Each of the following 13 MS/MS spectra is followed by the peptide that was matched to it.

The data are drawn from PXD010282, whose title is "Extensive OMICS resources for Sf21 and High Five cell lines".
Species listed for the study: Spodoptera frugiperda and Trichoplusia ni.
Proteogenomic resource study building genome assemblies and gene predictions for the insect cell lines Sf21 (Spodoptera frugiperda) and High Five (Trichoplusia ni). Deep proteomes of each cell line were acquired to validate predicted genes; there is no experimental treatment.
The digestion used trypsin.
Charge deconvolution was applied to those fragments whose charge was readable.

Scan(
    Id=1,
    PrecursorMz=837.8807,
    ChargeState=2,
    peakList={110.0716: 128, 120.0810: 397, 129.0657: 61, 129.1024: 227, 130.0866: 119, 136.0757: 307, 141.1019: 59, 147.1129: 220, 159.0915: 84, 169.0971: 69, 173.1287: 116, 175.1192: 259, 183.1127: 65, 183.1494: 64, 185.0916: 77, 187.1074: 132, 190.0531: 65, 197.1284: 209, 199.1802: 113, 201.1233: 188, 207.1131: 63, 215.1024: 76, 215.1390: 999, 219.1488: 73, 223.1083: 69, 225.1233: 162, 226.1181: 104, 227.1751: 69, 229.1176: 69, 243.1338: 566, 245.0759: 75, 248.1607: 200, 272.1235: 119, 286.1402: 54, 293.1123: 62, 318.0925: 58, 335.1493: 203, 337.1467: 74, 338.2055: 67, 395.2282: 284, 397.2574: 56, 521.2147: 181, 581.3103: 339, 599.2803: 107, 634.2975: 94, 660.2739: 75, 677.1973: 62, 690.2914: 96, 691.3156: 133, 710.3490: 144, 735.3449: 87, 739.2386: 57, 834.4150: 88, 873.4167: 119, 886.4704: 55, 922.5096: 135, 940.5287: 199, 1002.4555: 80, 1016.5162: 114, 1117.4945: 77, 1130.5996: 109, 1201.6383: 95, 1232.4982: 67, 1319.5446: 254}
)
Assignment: ELLSDDEYEWFTK, probability 0.99
Peak annotations: {"imm. F": 120.0810, "y1-H2O": 129.1024, "y1-NH3": 130.0866, "imm. Y": 136.0757, "y1": 147.1129, "imm. W": 159.0915, "internal LS-CO": 173.1287, "internal LS-H2O": 183.1127, "internal LL-CO": 199.1802, "internal LS": 201.1233, "a2": 215.1390, "b2-H2O": 225.1233, "internal LL": 227.1751, "b2": 243.1338, "internal DE": 245.0759, "y2": 248.1607, "internal EY": 293.1123, "internal SDD": 318.0925, "b3-H2O": 338.2055, "y3": 395.2282, "y4": 581.3103, "y10²⁺": 660.2739, "y5": 710.3490, "y6": 873.4167, "y7": 1002.4555, "y8": 1117.4945, "y9": 1232.4982, "y10": 1319.5446}

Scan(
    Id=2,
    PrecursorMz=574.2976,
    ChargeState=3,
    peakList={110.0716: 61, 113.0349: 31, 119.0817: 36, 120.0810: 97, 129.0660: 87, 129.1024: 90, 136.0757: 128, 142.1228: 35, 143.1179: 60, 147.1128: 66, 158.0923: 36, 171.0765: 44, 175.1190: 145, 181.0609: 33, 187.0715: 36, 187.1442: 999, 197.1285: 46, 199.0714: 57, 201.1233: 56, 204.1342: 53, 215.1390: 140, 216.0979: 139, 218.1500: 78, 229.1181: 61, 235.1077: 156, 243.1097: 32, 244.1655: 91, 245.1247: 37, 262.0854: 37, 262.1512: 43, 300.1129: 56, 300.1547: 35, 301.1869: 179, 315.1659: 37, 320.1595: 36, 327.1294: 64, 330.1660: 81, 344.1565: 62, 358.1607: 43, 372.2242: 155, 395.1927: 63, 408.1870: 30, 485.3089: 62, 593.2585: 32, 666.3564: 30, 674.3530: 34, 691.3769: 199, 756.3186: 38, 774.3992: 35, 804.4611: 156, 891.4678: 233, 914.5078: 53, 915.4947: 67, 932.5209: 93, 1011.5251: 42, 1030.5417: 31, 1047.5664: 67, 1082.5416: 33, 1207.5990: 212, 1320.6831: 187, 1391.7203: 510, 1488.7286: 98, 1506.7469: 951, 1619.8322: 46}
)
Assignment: TLDALC[Carbamidomethyl]RPQAAVYSR, probability 0.99
Peak annotations: {"imm. Y": 136.0757, "y1-NH3": 158.0923, "y1": 175.1190, "internal DA": 187.0715, "a2": 187.1442, "b2-H2O": 197.1285, "internal LD-CO": 201.1233, "b2": 215.1390, "internal LD": 229.1181, "y2-NH3": 245.1247, "y2": 262.1512, "internal LDA": 300.1547, "b3": 330.1660, "y3-NH3": 408.1870, "y6": 666.3564, "y8": 891.4678, "y9-NH3": 1030.5417, "y9": 1047.5664, "y10": 1207.5990, "y11": 1320.6831, "y12": 1391.7203, "y13-H2O": 1488.7286, "y13": 1506.7469, "y14": 1619.8322}

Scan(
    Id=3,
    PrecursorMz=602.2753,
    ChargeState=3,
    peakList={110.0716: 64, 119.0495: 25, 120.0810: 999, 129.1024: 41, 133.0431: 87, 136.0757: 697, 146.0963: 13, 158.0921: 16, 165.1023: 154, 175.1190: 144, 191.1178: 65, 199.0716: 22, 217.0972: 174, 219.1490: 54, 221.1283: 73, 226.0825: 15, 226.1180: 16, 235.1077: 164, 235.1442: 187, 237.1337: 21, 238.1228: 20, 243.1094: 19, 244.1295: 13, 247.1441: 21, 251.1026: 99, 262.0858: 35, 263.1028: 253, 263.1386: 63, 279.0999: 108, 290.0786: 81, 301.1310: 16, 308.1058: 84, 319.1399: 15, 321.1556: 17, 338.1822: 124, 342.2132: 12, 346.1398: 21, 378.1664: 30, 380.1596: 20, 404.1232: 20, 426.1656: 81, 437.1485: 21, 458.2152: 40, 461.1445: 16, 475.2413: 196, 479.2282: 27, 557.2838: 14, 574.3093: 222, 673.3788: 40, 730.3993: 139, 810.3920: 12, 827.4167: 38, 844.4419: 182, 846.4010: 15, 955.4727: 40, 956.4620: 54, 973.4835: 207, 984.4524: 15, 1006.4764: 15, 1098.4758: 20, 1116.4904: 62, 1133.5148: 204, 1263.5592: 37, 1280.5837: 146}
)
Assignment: FDYVFC[Carbamidomethyl]ENGVVHYR, probability 0.99
Peak annotations: {"imm. H": 110.0716, "imm. F": 120.0810, "imm. C(cam)": 133.0431, "imm. Y": 136.0757, "y1-NH3": 158.0921, "y1": 175.1190, "internal VF-CO": 219.1490, "a2": 235.1077, "internal YV-CO": 235.1442, "internal VH": 237.1337, "y3²⁺": 238.1228, "internal VF": 247.1441, "internal DY-CO": 251.1026, "internal C[Carbamidomethyl]E-CO": 262.0858, "b2": 263.1028, "internal YV": 263.1386, "internal DY": 279.0999, "internal C[Carbamidomethyl]E": 290.0786, "internal HY": 301.1310, "internal FC[Carbamidomethyl]": 308.1058, "y2-NH3": 321.1556, "y2": 338.1822, "internal DYV": 378.1664, "internal C[Carbamidomethyl]EN": 404.1232, "b3": 426.1656, "internal FC[Carbamidomethyl]E": 437.1485, "y3-NH3": 458.2152, "internal C[Carbamidomethyl]ENG": 461.1445, "y3": 475.2413, "y4-NH3": 557.2838, "y4": 574.3093, "y5": 673.3788, "y6": 730.3993, "y7-NH3": 827.4167, "y7": 844.4419, "y8-H2O": 955.4727, "y8-NH3": 956.4620, "y8": 973.4835, "y9-NH3": 1116.4904, "y9": 1133.5148, "y10-NH3": 1263.5592, "y10": 1280.5837}

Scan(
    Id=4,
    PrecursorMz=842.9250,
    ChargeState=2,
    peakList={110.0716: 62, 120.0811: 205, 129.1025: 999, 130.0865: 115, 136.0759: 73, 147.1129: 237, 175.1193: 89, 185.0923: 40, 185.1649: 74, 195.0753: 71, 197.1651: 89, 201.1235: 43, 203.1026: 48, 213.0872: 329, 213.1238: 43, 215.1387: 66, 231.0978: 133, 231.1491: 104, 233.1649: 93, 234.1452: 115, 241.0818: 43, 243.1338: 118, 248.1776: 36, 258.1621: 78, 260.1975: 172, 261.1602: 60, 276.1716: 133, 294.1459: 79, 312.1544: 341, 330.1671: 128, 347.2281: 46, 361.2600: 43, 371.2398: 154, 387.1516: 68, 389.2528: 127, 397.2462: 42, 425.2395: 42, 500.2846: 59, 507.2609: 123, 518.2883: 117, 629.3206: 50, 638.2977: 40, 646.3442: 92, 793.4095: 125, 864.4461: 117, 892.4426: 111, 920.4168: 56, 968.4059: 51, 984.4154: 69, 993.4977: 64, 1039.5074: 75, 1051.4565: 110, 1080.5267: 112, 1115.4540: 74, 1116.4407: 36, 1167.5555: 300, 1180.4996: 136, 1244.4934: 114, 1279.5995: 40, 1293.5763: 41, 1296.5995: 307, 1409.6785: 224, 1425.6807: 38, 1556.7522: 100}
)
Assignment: KFIESSEAFQEELK, probability 0.99
Peak annotations: {"imm. F": 120.0811, "y1-H2O": 129.1025, "y1-NH3": 130.0865, "y1": 147.1129, "internal IE-CO": 215.1387, "internal FI-CO": 233.1649, "internal IE": 243.1338, "a2": 248.1776, "b2-H2O": 258.1621, "y2": 260.1975, "internal FI": 261.1602, "b2": 276.1716, "internal IES-H2O": 312.1544, "internal IES": 330.1671, "a3": 361.2600, "b3-H2O": 371.2398, "internal QEE": 387.1516, "b3": 389.2528, "b4-H2O": 500.2846, "b4": 518.2883, "y5-NH3": 629.3206, "y5": 646.3442, "y6": 793.4095, "y7": 864.4461, "b8": 892.4426, "y8": 993.4977, "b9": 1039.5074, "y9": 1080.5267, "b10": 1167.5555, "b11-NH3": 1279.5995, "b11": 1296.5995, "y12": 1409.6785, "y13": 1556.7522}

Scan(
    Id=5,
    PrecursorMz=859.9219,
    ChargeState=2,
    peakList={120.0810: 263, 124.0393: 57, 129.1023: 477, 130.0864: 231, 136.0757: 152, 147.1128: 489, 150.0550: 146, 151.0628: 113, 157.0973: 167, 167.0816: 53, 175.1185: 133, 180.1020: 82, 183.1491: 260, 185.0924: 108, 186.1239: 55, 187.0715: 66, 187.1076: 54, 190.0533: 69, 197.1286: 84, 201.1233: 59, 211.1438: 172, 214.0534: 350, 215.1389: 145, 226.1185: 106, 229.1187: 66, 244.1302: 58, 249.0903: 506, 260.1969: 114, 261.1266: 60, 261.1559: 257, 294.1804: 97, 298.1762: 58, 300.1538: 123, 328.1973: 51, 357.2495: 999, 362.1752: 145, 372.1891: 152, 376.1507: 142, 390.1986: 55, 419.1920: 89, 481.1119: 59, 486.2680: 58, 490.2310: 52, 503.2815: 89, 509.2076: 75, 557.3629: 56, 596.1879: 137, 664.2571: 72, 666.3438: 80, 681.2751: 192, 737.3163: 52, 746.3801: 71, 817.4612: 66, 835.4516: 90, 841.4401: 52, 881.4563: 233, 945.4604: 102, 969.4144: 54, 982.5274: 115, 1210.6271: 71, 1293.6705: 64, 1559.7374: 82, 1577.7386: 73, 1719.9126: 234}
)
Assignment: TM[Oxidation]LM[Oxidation]DLFYDTVPIK, probability 0.99
Peak annotations: {"imm. F": 120.0810, "y1-H2O": 129.1023, "y1-NH3": 130.0864, "imm. Y": 136.0757, "y1": 147.1128, "b2-CH4SO": 185.0924, "b2": 249.0903, "y2": 260.1969, "b3-CH4SO": 298.1762, "y3": 357.2495, "b3": 362.1752, "internal LM[Oxidation]D": 376.1507, "b4": 509.2076, "y5": 557.3629, "b6": 737.3163, "y7-H2O": 817.4612, "y7": 835.4516, "y8": 982.5274, "y10": 1210.6271, "y11-CH4SO": 1293.6705}

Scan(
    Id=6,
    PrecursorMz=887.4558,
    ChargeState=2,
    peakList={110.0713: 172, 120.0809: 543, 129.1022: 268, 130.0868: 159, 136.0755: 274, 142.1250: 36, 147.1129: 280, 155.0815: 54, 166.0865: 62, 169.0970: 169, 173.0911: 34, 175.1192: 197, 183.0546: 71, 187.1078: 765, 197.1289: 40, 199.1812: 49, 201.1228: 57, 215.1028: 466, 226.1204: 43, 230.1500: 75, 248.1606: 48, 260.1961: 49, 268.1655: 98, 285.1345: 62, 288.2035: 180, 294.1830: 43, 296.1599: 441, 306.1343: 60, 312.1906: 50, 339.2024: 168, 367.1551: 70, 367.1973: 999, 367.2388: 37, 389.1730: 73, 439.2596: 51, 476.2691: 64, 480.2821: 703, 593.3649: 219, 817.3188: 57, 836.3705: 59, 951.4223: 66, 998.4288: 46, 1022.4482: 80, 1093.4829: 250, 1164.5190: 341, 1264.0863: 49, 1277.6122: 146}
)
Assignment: QLAALLAAADAC[Carbamidomethyl]ESELK, probability 0.99
Peak annotations: {"y1-H2O": 129.1022, "y1-NH3": 130.0868, "y1": 147.1129, "y2": 260.1961, "b3-NH3": 296.1599, "b4-NH3": 367.1973, "y4": 476.2691, "b5-NH3": 480.2821, "b6-NH3": 593.3649, "y7": 836.3705, "y8": 951.4223, "y9": 1022.4482, "y10": 1093.4829, "y11": 1164.5190, "y12": 1277.6122}

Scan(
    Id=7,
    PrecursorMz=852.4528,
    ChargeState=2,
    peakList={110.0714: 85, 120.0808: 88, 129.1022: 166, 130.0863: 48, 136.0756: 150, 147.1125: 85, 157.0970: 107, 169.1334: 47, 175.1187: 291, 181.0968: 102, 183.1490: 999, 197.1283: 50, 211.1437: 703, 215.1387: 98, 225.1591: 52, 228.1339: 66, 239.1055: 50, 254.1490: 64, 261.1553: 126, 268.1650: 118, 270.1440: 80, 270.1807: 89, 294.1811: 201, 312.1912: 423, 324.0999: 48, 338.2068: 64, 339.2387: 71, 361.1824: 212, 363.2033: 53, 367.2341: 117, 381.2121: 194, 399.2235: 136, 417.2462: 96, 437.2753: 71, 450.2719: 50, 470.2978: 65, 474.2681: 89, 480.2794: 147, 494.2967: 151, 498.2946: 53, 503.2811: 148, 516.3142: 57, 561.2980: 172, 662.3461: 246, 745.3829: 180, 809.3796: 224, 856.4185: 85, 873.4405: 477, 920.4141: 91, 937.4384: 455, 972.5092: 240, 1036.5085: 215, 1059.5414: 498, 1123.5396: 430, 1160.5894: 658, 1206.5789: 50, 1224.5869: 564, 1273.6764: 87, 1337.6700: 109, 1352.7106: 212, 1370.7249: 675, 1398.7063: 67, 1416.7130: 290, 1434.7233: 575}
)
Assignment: VGIPLTSVQM[Oxidation]TSLGER, probability 0.99
Peak annotations: {"a2": 129.1022, "b2": 157.0970, "y1": 175.1187, "internal GIP": 268.1650, "b3": 270.1807, "internal PLT-H2O": 294.1811, "internal PLT": 312.1912, "a4": 339.2387, "y3": 361.1824, "b4": 367.2341, "internal PLTS": 399.2235, "y4": 474.2681, "internal PLTSV": 498.2946, "y5": 561.2980, "y6": 662.3461, "y7-CH4SO": 745.3829, "y7": 809.3796, "y8-CH4SO": 873.4405, "y8-NH3": 920.4141, "y8": 937.4384, "y9-CH4SO": 972.5092, "y9": 1036.5085, "y10-CH4SO": 1059.5414, "y10": 1123.5396, "y11-CH4SO": 1160.5894, "y11-H2O": 1206.5789, "y11": 1224.5869, "y12-CH4SO": 1273.6764, "y12": 1337.6700, "y13-CH4SO": 1370.7249, "y13-H2O": 1416.7130, "y13": 1434.7233}

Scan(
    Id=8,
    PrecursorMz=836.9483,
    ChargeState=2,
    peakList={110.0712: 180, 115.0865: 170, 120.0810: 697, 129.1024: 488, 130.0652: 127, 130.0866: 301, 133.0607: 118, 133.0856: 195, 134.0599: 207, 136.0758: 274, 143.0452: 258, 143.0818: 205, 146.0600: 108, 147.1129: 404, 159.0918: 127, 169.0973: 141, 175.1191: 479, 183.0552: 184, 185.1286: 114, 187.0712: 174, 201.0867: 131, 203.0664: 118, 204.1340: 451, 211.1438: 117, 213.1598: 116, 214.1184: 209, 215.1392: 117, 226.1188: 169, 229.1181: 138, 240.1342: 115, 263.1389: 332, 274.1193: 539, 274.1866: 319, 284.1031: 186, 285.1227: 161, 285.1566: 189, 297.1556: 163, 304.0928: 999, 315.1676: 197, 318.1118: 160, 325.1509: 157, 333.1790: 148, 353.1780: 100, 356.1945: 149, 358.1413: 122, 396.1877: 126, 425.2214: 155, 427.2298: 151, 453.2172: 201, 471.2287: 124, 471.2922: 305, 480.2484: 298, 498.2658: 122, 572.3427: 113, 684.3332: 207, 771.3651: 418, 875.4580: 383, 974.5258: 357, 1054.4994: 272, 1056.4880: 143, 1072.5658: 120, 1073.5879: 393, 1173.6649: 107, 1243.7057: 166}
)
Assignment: C[Carbamidomethyl]LTILNSALDTPQVK, probability 0.90
Peak annotations: {"y1-H2O": 129.1024, "y1-NH3": 130.0866, "y1": 147.1129, "b2": 274.1193, "y4": 471.2922, "y5": 572.3427, "y10": 1072.5658}

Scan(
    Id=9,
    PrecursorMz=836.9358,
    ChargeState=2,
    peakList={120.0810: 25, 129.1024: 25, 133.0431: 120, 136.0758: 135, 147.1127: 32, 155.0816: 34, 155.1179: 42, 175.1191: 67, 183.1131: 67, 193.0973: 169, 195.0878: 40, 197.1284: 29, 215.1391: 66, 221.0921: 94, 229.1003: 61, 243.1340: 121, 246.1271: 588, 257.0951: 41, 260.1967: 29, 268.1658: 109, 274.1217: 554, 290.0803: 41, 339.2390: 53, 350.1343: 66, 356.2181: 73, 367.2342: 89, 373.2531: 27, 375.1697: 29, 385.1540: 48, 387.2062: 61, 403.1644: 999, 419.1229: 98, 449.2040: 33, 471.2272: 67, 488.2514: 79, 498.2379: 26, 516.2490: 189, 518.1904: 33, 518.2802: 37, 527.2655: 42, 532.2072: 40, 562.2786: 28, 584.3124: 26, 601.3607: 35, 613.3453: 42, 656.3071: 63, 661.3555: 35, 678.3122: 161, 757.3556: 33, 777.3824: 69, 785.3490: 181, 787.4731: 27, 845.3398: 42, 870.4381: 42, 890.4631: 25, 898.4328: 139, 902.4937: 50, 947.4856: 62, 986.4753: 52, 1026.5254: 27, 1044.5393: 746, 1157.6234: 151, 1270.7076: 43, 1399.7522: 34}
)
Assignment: C[Carbamidomethyl]LEILPGLVC[Carbamidomethyl]EEIK, probability 0.99
Peak annotations: {"y1-H2O": 129.1024, "a1": 133.0431, "y1": 147.1127, "internal PG": 155.0816, "internal LE-CO": 215.1391, "internal LE": 243.1340, "a2": 246.1271, "y2": 260.1967, "internal LPG": 268.1658, "b2": 274.1217, "internal C[Carbamidomethyl]E": 290.0803, "internal LEI": 356.2181, "internal PGLV": 367.2342, "a3": 375.1697, "b3-H2O": 385.1540, "b3": 403.1644, "internal C[Carbamidomethyl]EE": 419.1229, "a4": 488.2514, "b4-H2O": 498.2379, "b4": 516.2490, "internal VC[Carbamidomethyl]EE": 518.1904, "y4": 518.2802, "internal PGLVC[Carbamidomethyl]": 527.2655, "internal C[Carbamidomethyl]EEI": 532.2072, "internal PGLVC[Carbamidomethyl]E": 656.3071, "y5": 678.3122, "y6": 777.3824, "y7": 890.4631, "y8": 947.4856, "y9-H2O": 1026.5254, "y9": 1044.5393, "y10": 1157.6234, "y11": 1270.7076, "y12": 1399.7522}

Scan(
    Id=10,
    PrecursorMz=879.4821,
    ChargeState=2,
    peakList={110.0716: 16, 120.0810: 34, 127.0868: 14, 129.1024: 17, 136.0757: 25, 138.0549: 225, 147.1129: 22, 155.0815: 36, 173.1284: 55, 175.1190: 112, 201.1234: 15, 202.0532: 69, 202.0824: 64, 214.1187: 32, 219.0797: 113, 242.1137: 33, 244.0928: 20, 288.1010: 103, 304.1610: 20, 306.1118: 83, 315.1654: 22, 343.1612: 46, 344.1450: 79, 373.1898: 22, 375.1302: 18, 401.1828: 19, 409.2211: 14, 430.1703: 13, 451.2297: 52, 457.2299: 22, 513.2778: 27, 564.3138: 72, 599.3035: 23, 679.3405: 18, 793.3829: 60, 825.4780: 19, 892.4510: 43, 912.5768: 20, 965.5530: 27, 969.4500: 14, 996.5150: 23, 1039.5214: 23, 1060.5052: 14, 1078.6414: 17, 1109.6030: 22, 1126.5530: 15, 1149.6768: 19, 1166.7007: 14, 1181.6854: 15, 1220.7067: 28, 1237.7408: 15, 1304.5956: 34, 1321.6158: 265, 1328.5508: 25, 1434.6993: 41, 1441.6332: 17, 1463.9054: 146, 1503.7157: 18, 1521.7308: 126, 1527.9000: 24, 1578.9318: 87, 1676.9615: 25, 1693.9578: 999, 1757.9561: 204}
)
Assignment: DDLIAALTIVRPSAM[Oxidation]R, probability 0.90
Peak annotations: {"y1": 175.1190, "b3": 344.1450, "b4": 457.2299, "y5-CH4SO": 513.2778, "b6": 599.3035, "y11-CH4SO": 1166.7007, "b11": 1181.6854, "y12-CH4SO": 1237.7408, "y14-CH4SO": 1463.9054, "y14": 1527.9000, "y15-CH4SO": 1578.9318, "parent": 1757.9561}

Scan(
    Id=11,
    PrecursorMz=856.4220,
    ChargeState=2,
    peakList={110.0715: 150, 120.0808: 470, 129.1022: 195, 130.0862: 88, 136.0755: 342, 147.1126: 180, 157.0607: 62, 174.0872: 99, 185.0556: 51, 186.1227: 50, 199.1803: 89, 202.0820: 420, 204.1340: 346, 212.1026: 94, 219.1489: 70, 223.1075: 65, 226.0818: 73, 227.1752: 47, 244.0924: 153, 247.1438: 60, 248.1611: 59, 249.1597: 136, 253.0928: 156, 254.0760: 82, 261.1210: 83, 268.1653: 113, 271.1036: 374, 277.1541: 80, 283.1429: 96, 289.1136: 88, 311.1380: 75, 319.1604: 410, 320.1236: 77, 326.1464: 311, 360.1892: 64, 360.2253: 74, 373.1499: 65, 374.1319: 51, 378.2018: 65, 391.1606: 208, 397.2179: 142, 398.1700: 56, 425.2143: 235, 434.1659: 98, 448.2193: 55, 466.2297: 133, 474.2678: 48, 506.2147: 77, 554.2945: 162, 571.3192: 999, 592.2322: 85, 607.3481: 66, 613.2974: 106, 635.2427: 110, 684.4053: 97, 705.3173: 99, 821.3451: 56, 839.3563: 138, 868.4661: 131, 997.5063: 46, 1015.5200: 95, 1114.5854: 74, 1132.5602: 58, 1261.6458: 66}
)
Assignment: YITMAGPDVLC[Carbamidomethyl]VSASK, probability 0.90
Peak annotations: {"y1-H2O": 129.1022, "y1-NH3": 130.0862, "imm. Y": 136.0755, "y1": 147.1126, "a2": 249.1597, "b2": 277.1541, "b3-H2O": 360.1892, "b3": 378.2018, "y11": 1132.5602}

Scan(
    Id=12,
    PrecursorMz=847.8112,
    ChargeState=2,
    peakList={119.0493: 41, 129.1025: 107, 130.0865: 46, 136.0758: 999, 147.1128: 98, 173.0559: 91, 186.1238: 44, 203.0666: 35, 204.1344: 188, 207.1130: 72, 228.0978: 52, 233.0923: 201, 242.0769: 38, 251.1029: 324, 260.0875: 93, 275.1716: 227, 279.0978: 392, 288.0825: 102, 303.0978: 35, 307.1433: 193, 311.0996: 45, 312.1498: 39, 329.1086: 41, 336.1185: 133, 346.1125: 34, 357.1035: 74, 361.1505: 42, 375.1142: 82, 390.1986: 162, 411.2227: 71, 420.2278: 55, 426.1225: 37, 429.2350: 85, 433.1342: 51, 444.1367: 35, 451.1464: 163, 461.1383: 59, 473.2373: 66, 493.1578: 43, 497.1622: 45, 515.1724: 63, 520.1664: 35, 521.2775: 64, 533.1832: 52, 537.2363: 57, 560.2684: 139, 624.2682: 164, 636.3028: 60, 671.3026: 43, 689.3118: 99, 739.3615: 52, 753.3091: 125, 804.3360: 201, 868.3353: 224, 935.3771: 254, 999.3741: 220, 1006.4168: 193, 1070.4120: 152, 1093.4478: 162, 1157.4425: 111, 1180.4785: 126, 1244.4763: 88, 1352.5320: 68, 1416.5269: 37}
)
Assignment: YDGDSSAMDESM[Oxidation]DAGK, probability 0.99
Peak annotations: {"y1-H2O": 129.1025, "y1-NH3": 130.0865, "imm. Y": 136.0758, "y1": 147.1128, "internal DG": 173.0559, "y2-H2O": 186.1238, "internal DS": 203.0666, "y2": 204.1344, "internal GDS-H2O": 242.0769, "a2": 251.1029, "internal GDS": 260.0875, "y3": 275.1716, "b2": 279.0978, "internal DGD": 288.0825, "b3": 336.1185, "internal DGDS": 375.1142, "y4": 390.1986, "b4-H2O": 433.1342, "b4": 451.1464, "y5-CH4SO": 473.2373, "b5-H2O": 520.1664, "y5": 537.2363, "y6-CH4SO": 560.2684, "y6": 624.2682, "y7-CH4SO": 689.3118, "y7": 753.3091, "y8-CH4SO": 804.3360, "y8": 868.3353, "y9-CH4SO": 935.3771, "y9": 999.3741, "y10-CH4SO": 1006.4168, "y10": 1070.4120, "y11-CH4SO": 1093.4478, "y11": 1157.4425, "y12-CH4SO": 1180.4785, "y12": 1244.4763, "y14-CH4SO": 1352.5320, "y14": 1416.5269}

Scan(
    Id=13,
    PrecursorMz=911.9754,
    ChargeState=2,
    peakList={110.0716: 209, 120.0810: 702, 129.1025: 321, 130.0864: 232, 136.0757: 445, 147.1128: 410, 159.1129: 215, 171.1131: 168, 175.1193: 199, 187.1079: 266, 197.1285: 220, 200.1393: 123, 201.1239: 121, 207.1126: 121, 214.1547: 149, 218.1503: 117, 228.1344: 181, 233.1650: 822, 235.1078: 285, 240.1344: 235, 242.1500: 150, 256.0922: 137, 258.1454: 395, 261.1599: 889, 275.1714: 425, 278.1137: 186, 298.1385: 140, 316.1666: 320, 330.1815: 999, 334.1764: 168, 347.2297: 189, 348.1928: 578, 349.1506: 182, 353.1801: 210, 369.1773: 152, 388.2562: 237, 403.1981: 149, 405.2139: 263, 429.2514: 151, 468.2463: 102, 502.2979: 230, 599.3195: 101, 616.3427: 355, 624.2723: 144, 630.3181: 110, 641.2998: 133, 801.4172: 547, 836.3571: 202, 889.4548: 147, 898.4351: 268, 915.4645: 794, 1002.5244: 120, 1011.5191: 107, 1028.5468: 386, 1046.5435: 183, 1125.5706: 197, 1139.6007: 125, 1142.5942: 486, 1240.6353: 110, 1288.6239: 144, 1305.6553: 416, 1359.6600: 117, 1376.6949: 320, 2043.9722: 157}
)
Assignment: IFSVAYNINGQNNLGAK, probability 0.99
Peak annotations: {"imm. F": 120.0810, "y1-H2O": 129.1025, "y1-NH3": 130.0864, "imm. Y": 136.0757, "y1": 147.1128, "internal SV-CO": 159.1129, "internal VA": 171.1131, "internal SV": 187.1079, "y2-H2O": 200.1393, "y2-NH3": 201.1239, "internal FS-CO": 207.1126, "y2": 218.1503, "internal NI": 228.1344, "a2": 233.1650, "internal FS": 235.1078, "internal LGA": 242.1500, "y3-NH3": 258.1454, "b2": 261.1599, "y3": 275.1714, "internal YN": 278.1137, "internal FSV-H2O": 316.1666, "b3-H2O": 330.1815, "internal FSV": 334.1764, "b3": 348.1928, "internal AYN": 349.1506, "y4": 388.2562, "internal FSVA": 405.2139, "b4-H2O": 429.2514, "y5": 502.2979, "y6-NH3": 599.3195, "y6": 616.3427, "y8": 801.4172, "y9-NH3": 898.4351, "y9": 915.4645, "y10-NH3": 1011.5191, "y10": 1028.5468, "y11-NH3": 1125.5706, "y11": 1142.5942, "y12-NH3": 1288.6239, "y12": 1305.6553, "y13-NH3": 1359.6600, "y13": 1376.6949}